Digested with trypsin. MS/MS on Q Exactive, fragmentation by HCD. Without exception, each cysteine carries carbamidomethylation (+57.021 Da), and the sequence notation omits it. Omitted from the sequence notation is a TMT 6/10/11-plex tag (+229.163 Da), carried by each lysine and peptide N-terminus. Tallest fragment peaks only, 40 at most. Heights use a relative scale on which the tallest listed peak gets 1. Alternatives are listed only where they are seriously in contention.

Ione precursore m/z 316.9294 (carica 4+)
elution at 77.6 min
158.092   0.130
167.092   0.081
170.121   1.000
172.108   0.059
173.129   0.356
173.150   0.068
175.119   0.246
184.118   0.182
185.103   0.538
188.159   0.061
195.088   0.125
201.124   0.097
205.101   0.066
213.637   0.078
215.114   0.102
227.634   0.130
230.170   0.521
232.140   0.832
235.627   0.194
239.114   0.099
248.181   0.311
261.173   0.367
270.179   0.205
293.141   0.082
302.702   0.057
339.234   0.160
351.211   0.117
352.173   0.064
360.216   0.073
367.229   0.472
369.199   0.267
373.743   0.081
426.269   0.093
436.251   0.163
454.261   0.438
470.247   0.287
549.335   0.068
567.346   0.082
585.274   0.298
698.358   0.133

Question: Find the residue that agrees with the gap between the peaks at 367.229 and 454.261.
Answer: A residue mass of 87.032, that of serine (S), matches the observed gap of 87.032.

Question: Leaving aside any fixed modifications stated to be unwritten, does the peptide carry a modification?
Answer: The answer is no.

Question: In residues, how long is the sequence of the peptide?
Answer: It contains 9 residues.

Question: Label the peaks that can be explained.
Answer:
175.119,y1
232.140,y2
369.199,y3
185.103,y3++
470.247,y4
235.627,y4++
585.274,y5
293.141,y5++
698.358,y6
367.229,b1
184.118,b1++
454.261,b2
227.634,b2++
567.346,b3
158.092,y1-NH3
215.114,y2-NH3
352.173,y3-NH3
436.251,b2-H2O
549.335,b3-H2O
339.234,a1
426.269,a2
167.092,internal-HG-CO
173.129,internal-SI-CO
195.088,internal-HG
201.124,internal-SI
239.114,internal-TH
230.170,intact tag

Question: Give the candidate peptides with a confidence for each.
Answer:
1) HSILDTHGR, probability 99%

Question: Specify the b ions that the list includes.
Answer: b1, b2 and b3.

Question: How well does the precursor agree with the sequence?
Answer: A theoretical m/z of 316.9294 puts the error at -0.1 ppm.

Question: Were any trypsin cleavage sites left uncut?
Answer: None.

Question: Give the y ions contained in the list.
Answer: y1, y2, y3, y4, y5 and y6.